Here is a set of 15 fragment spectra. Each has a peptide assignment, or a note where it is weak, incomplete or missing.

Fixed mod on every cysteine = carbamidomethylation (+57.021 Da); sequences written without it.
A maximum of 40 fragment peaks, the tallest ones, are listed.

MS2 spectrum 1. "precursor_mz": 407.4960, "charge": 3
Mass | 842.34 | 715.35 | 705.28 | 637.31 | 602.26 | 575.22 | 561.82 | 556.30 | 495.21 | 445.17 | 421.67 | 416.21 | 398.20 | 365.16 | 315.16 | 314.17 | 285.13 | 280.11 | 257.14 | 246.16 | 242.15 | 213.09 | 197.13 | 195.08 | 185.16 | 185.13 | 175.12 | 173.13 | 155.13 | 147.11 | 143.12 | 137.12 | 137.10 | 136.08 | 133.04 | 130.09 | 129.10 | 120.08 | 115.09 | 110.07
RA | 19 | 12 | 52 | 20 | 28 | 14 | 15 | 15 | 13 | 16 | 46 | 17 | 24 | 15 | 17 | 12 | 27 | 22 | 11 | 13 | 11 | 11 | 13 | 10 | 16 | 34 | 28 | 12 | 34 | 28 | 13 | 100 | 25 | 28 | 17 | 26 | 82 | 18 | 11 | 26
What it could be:
- ACFHCETCK[+8.0142]	very strong, 99%
Modifications: a heavy SILAC label on K9
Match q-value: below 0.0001
Protein match: LIM and SH3 domain protein 1 (LASP1, Q14847)
Measured neutral mass: 1219.466 Da
Annotation: 110.07 -> imm H, 120.08 -> imm F, 133.04 -> imm C(cam), 137.12 -> y1-H2O, 155.13 -> y1, 315.16 -> y2, 398.20 -> y3-H2O, 416.21 -> y3, 421.67 -> y6^2+, 445.17 -> internal CFH, 495.21 -> y7^2+, 575.22 -> y8^2+, 705.28 -> y5, 842.34 -> y6

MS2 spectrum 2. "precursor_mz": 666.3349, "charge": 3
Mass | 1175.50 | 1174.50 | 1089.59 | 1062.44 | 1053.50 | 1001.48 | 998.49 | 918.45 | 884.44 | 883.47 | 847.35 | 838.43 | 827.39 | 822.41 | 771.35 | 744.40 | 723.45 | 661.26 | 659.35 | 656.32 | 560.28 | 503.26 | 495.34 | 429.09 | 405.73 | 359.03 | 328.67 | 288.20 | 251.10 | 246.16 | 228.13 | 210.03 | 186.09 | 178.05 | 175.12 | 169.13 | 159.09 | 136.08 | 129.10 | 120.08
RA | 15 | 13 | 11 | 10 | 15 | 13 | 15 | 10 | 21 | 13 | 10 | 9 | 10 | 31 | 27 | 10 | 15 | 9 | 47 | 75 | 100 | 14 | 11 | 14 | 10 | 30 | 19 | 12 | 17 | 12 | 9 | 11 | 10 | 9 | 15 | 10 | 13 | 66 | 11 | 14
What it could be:
- STVPHAYATADCDLGAVLK[+8.0142]	moderate, 80%
Measured neutral mass: 1995.983 Da
Annotation: 136.08 -> imm Y, 228.13 -> internal GAV, 495.34 -> y5, 723.45 -> y7, 771.35 -> b15-H2O^2+, 827.39 -> b8, 883.47 -> y8, 998.49 -> y9

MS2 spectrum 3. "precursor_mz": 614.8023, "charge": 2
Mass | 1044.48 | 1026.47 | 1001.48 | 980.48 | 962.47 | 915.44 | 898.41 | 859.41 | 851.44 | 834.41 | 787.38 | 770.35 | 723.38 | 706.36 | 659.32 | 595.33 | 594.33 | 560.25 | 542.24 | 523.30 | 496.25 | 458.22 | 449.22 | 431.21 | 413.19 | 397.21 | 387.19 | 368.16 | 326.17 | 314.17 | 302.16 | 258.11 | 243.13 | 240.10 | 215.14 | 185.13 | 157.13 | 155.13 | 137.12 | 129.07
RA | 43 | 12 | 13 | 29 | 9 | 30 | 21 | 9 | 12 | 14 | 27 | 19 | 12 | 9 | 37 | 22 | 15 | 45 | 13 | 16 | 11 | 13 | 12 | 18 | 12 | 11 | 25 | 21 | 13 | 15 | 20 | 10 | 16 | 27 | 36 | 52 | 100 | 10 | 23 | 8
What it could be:
- ALEQQVEEM[+15.9949]K[+8.0142]	very strong, 99%
Modifications: oxidation on M9 and a heavy SILAC label on K10
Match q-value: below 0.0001
Protein match: Myosin-9 (MYH9, P35579)
Measured neutral mass: 1227.590 Da
Annotation: 137.12 -> y1-H2O, 155.13 -> y1, 157.13 -> a2, 185.13 -> b2, 215.14 -> internal LE-CO, 240.10 -> internal EQ-H2O, 243.13 -> internal LE, 258.11 -> internal EQ, 302.16 -> y2, 314.17 -> b3, 413.19 -> y3-H2O, 431.21 -> y3, 449.22 -> y7-H2O^2+, 458.22 -> y7^2+, 496.25 -> y4-CH4SO, 542.24 -> y4-H2O, 560.25 -> y4, 659.32 -> y5, 723.38 -> y6-CH4SO, 770.35 -> y6-NH3, 787.38 -> y6, 851.44 -> y7-CH4SO, 898.41 -> y7-NH3, 915.44 -> y7, 980.48 -> y8-CH4SO, 1026.47 -> y8-H2O, 1044.48 -> y8

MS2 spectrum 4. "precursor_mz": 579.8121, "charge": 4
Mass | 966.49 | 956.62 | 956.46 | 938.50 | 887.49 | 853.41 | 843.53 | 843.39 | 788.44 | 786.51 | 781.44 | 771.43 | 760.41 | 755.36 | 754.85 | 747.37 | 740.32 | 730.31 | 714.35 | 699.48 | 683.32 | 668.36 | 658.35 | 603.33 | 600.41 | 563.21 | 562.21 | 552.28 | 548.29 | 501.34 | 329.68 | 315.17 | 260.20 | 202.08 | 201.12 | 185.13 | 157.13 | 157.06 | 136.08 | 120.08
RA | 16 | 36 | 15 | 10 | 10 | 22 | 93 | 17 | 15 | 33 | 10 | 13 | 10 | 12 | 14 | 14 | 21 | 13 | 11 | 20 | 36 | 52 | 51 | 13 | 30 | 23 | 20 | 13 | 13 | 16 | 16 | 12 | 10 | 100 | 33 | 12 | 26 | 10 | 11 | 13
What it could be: no peptide assigned
Measured neutral mass: 2315.219 Da

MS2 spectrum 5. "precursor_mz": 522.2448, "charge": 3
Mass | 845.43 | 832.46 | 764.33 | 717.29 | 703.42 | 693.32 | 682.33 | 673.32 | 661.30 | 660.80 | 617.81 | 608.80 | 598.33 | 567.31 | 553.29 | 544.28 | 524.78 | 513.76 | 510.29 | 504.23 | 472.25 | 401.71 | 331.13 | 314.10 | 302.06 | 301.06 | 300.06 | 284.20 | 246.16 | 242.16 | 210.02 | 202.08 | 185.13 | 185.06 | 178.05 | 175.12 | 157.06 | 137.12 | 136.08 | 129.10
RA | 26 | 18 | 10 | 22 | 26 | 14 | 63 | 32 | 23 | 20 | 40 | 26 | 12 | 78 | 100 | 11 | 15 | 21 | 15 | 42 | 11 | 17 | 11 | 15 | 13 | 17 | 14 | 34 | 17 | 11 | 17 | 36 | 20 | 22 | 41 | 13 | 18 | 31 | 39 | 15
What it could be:
- SNEEGSEEK[+8.0142]GPEVR[+10.0083]	very strong, 99%
Modifications: a heavy SILAC label on K9 and a heavy SILAC label on R14
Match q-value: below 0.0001
Protein match: 14-3-3 protein sigma (SFN, P31947)
Measured neutral mass: 1563.713 Da
Annotation: 185.06 -> b2-NH3, 185.13 -> y1, 202.08 -> b2, 284.20 -> y2, 314.10 -> b3-NH3, 331.13 -> b3, 472.25 -> y8-H2O^2+, 510.29 -> y4, 524.78 -> y9^2+, 544.28 -> y10-H2O^2+, 553.29 -> y10^2+, 567.31 -> y5, 608.80 -> y11-H2O^2+, 617.81 -> y11^2+, 673.32 -> y12-H2O^2+, 682.33 -> y12^2+, 703.42 -> y6, 832.46 -> y7

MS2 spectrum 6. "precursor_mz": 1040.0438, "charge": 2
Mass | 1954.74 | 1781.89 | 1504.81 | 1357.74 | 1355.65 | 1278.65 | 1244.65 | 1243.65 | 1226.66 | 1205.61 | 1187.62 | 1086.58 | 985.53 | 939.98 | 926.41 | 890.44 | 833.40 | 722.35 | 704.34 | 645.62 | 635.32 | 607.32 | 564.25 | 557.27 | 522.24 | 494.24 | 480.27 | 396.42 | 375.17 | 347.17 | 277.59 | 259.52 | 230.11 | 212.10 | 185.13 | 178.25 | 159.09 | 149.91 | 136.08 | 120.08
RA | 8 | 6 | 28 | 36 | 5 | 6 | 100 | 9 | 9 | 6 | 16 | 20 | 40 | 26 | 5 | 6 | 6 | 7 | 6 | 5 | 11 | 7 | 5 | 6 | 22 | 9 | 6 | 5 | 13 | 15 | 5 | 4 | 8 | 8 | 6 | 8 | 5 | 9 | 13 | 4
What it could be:
- LSPGGYFIGTTPNSFELIR[+10.0083]	very strong, 99%
Modifications: a heavy SILAC label on R19
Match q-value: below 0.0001
Protein match: mRNA cap guanine-N(7) methyltransferase (RNMT, O43148)
Measured neutral mass: 2078.073 Da
Annotation: 120.08 -> imm F, 136.08 -> imm Y, 185.13 -> y1, 212.10 -> internal PN, 375.17 -> internal PGGY, 522.24 -> internal PGGYF, 557.27 -> b6-H2O, 635.32 -> internal PGGYFI, 704.34 -> b7-H2O, 722.35 -> b7, 939.98 -> y17^2+, 985.53 -> y8, 1086.58 -> y9, 1187.62 -> y10, 1244.65 -> y11, 1357.74 -> y12, 1504.81 -> y13, 1781.89 -> b17

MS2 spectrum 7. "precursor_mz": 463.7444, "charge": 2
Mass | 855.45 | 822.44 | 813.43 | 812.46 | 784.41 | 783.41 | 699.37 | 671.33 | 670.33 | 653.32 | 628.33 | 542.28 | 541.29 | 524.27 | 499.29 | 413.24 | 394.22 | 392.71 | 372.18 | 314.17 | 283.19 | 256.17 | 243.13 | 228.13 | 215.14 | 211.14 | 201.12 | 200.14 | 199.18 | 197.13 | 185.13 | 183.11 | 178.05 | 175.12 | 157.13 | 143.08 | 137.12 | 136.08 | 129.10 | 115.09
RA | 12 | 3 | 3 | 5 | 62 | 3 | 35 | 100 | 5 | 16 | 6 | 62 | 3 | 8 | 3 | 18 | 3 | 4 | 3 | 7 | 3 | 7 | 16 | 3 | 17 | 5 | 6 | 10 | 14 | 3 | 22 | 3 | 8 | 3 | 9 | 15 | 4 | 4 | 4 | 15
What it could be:
- AALEEVER[+10.0083]	very strong, 99%
Modifications: a heavy SILAC label on R8
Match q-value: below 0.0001
Protein match: Plectin (PLEC, Q15149)
Measured neutral mass: 925.474 Da
Annotation: 115.09 -> a2, 143.08 -> b2, 185.13 -> y1, 215.14 -> internal LE-CO, 243.13 -> internal LE, 256.17 -> b3, 314.17 -> y2, 372.18 -> internal LEE, 392.71 -> y6^2+, 413.24 -> y3, 524.27 -> y4-H2O, 542.28 -> y4, 653.32 -> y5-H2O, 671.33 -> y5, 784.41 -> y6, 855.45 -> y7

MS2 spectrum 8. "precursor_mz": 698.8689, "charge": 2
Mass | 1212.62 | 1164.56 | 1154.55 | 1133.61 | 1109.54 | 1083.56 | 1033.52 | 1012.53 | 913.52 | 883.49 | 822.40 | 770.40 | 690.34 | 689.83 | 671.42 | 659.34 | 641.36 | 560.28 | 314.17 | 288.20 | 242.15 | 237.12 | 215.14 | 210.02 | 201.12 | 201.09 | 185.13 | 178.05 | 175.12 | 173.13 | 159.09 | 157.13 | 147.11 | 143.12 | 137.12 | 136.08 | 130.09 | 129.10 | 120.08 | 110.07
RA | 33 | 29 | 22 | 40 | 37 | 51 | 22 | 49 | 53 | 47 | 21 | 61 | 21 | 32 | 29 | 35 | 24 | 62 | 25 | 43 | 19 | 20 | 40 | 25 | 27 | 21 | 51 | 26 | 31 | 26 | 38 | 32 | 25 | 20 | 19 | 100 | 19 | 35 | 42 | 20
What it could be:
- IAEAEIENLTGAR[+10.0083]	very strong, 99%
Modifications: a heavy SILAC label on R13
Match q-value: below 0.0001
Protein match: Deubiquitinase OTUD6B (OTUD6B, Q8N6M0)
Measured neutral mass: 1395.723 Da
Annotation: 157.13 -> a2, 185.13 -> b2, 314.17 -> b3, 641.36 -> y6, 690.34 -> prec-NH3^2+, 770.40 -> y7, 883.49 -> y8, 1012.53 -> y9, 1083.56 -> y10, 1212.62 -> b12

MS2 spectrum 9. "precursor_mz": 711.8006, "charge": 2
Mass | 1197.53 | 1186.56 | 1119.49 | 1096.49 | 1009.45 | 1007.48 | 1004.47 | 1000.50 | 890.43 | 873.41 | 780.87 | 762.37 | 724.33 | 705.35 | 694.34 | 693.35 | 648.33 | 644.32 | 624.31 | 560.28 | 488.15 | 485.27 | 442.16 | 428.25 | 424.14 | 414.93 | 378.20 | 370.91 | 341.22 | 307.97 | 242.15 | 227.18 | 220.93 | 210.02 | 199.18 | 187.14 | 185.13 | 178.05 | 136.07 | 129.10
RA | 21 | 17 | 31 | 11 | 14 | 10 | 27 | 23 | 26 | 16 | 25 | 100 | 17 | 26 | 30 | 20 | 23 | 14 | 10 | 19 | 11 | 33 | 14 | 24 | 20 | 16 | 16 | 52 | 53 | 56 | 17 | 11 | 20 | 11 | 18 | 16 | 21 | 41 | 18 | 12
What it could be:
- DGMDNQGGYGSVGR[+10.0083]	very strong, 99%
Modifications: a heavy SILAC label on R14
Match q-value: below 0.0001
Protein match: Heterogeneous nuclear ribonucleoprotein H3 (HNRNPH3, P31942)
Measured neutral mass: 1421.587 Da
Annotation: 136.07 -> imm Y, 185.13 -> y1, 242.15 -> y2, 341.22 -> y3, 428.25 -> y4, 485.27 -> y5, 648.33 -> y6, 705.35 -> y7, 762.37 -> y8, 873.41 -> y9-NH3, 890.43 -> y9, 1004.47 -> y10, 1119.49 -> y11

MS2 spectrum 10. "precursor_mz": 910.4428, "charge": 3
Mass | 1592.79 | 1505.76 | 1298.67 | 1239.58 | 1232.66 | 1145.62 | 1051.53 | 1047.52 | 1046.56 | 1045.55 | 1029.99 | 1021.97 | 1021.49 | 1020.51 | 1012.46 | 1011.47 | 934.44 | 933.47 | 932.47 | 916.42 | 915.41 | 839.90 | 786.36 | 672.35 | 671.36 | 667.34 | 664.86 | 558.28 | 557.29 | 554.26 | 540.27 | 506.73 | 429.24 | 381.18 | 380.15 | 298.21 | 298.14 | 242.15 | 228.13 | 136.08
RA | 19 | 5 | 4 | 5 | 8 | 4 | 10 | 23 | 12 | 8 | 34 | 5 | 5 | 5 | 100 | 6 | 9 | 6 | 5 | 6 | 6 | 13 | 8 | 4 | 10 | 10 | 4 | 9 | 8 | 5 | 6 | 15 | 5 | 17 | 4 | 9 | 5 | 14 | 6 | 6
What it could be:
- LLDSLEPPGEPGPSTNIPENDTVDGR[+10.0083]	strong, 90%
Modifications: a heavy SILAC label on R26
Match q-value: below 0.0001
Protein match: Protein TFG (TFG, Q92734)
Measured neutral mass: 2728.307 Da
Annotation: 228.13 -> internal NI, 242.15 -> y2, 381.18 -> internal EPPG, 429.24 -> b4, 506.73 -> y9^2+, 540.27 -> y5-NH3, 554.26 -> internal PGPSTN, 557.29 -> y5, 671.36 -> b6, 786.36 -> y7, 839.90 -> y16^2+, 915.41 -> y8, 916.42 -> y8 isotope, 1012.46 -> y9, 1029.99 -> y20^2+, 1051.53 -> b10, 1239.58 -> y11

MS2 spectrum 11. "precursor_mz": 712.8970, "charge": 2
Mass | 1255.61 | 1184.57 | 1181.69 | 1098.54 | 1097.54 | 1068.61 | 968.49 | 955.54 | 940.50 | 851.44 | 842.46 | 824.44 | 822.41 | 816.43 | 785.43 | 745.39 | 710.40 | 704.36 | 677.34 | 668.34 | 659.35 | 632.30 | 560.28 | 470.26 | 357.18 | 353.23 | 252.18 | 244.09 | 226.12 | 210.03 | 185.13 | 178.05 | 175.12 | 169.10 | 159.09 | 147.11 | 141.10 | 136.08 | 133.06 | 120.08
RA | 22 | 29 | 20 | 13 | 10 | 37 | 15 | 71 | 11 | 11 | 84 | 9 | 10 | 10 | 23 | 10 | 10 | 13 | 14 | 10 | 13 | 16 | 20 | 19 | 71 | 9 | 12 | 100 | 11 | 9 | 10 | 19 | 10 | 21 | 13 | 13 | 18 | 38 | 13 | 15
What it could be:
- DQLLLGPTYATPK[+8.0142]	very strong, 99%
Modifications: a heavy SILAC label on K13
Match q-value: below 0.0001
Protein match: Trifunctional enzyme subunit beta, mitochondrial (HADHB, P55084)
Measured neutral mass: 1423.779 Da
Annotation: 136.08 -> imm Y, 244.09 -> b2, 252.18 -> y2, 353.23 -> y3, 357.18 -> b3, 470.26 -> b4, 785.43 -> y7, 824.44 -> y8-H2O, 842.46 -> y8, 955.54 -> y9, 1181.69 -> y11

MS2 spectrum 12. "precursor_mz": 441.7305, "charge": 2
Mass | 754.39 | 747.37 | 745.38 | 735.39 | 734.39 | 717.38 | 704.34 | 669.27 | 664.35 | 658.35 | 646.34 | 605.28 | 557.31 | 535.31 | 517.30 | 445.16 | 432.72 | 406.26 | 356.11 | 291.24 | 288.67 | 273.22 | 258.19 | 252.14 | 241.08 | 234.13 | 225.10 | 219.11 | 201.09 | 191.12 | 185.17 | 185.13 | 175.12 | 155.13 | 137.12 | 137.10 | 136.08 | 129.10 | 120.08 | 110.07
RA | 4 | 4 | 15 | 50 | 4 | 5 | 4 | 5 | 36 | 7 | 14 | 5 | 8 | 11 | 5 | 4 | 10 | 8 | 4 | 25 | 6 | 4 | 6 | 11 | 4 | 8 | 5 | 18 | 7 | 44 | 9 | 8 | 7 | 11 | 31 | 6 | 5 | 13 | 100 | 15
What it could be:
- FAEEDK[+8.0142]K[+8.0142]	very strong, 99%
Modifications: a heavy SILAC label on K6 and a heavy SILAC label on K7
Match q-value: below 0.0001
Protein match: Endoplasmic reticulum chaperone BiP (HSPA5, P11021)
Measured neutral mass: 881.446 Da
Annotation: 120.08 -> imm F, 137.12 -> y1-H2O, 155.13 -> y1, 191.12 -> a2, 201.09 -> internal AE, 219.11 -> b2, 252.14 -> internal DK[+8.0142], 273.22 -> y2-H2O, 291.24 -> y2, 406.26 -> y3, 445.16 -> internal AEED, 517.30 -> y4-H2O, 535.31 -> y4, 646.34 -> y5-H2O, 664.35 -> y5, 717.38 -> y6-H2O, 735.39 -> y6

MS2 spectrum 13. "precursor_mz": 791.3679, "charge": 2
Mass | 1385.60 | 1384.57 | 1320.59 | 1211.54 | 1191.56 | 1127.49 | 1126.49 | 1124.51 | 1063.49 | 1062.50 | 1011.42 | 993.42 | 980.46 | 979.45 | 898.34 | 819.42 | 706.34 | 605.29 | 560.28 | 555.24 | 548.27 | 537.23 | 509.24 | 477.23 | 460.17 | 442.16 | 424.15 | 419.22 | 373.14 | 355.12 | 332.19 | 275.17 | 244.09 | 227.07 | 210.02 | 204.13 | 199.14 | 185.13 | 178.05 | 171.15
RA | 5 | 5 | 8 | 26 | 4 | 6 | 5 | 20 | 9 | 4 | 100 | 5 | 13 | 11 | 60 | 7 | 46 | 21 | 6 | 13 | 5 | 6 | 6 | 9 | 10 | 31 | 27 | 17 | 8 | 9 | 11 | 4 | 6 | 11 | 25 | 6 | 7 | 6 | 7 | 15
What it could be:
- VVEQM[+15.9949]CITQYER[+10.0083]	very strong, 99%
Modifications: oxidation on M5 and a heavy SILAC label on R12
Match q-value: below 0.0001
Protein match: Major prion protein (PRNP, P04156)
Measured neutral mass: 1580.721 Da
Annotation: 171.15 -> a2, 185.13 -> y1, 199.14 -> b2, 477.23 -> y3, 605.29 -> y4, 706.34 -> y5, 819.42 -> y6, 979.45 -> y7, 1126.49 -> y8, 1127.49 -> y8 isotope

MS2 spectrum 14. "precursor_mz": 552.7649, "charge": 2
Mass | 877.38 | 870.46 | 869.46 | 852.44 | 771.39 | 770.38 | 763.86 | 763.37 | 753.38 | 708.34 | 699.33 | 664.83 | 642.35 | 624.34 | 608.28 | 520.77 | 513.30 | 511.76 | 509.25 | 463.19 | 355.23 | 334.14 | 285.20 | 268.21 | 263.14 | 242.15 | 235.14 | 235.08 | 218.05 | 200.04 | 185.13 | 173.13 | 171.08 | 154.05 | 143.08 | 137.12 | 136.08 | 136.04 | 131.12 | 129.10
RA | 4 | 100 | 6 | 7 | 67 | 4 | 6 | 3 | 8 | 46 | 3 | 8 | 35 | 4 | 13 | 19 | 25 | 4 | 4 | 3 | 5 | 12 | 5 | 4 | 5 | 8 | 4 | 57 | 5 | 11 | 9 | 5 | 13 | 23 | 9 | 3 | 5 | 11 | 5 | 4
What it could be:
- SM[+15.9949]VEEGTGLR[+10.0083]	very strong, 99%
Modifications: oxidation on M2 and a heavy SILAC label on R10
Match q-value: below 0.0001
Protein match: Plectin (PLEC, Q15149)
Measured neutral mass: 1103.515 Da
Annotation: 171.08 -> b2-CH4SO, 185.13 -> y1, 235.08 -> b2, 334.14 -> b3, 355.23 -> y3, 463.19 -> b4, 509.25 -> y9^2+, 513.30 -> y5, 520.77 -> prec-CH4SO^2+, 624.34 -> y6-H2O, 642.35 -> y6, 753.38 -> y7-H2O, 771.39 -> y7, 852.44 -> y8-H2O, 870.46 -> y8

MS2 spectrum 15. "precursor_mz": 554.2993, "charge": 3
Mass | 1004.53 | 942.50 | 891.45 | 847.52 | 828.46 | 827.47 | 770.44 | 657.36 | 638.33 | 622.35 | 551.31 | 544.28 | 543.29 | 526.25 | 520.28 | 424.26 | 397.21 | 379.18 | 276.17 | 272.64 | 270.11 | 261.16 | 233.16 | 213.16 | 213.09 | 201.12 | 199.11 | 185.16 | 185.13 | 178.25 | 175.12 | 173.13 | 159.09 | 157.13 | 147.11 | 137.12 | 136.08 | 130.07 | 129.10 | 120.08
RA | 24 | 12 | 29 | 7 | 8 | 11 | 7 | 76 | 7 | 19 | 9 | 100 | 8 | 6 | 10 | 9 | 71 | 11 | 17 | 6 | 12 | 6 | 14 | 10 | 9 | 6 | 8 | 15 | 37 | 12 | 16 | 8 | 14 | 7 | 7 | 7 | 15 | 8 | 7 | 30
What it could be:
- DK[+8.0142]WLAPDGLIFPDR[+10.0083]	very strong, 99%
Modifications: a heavy SILAC label on K2 and a heavy SILAC label on R14
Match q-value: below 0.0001
Protein match: Protein arginine N-methyltransferase 1 (PRMT1, Q99873)
Measured neutral mass: 1659.876 Da
Annotation: 120.08 -> imm F, 159.09 -> imm W, 185.13 -> y1, 199.11 -> y3^2+, 213.09 -> internal PD, 233.16 -> internal IF-CO, 261.16 -> internal IF, 270.11 -> internal PDG, 272.64 -> y4^2+, 397.21 -> y3, 520.28 -> y9^2+, 544.28 -> y4, 551.31 -> b4, 622.35 -> b5, 657.36 -> y5, 770.44 -> y6, 827.47 -> y7, 891.45 -> b8, 942.50 -> y8, 1004.53 -> b9

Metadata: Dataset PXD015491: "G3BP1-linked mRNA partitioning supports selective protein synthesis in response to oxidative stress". Species: Homo sapiens. The study asks how the stress granule nucleator G3BP1 partitions mRNAs and proteins under arsenite-induced oxidative stress in prostate cancer PC-3 cells. For proteomics, APEX proximity labelling compared heavy SILAC cells expressing APEX-G3BP1 with light SILAC cells expressing empty APEX vector, with or without arsenite. Biotinylated proteins were pulled down with streptavidin and the light and heavy samples were mixed per run. Experimental condition: strain: PC-3; material: cells; extract: streptavidin pull-down of APEX-biotinylated proteins; silac mix: light empty-vector APEX control and heavy APEX-G3BP1. Digestion: trypsin. Instrument: Orbitrap Fusion Lumos, HCD.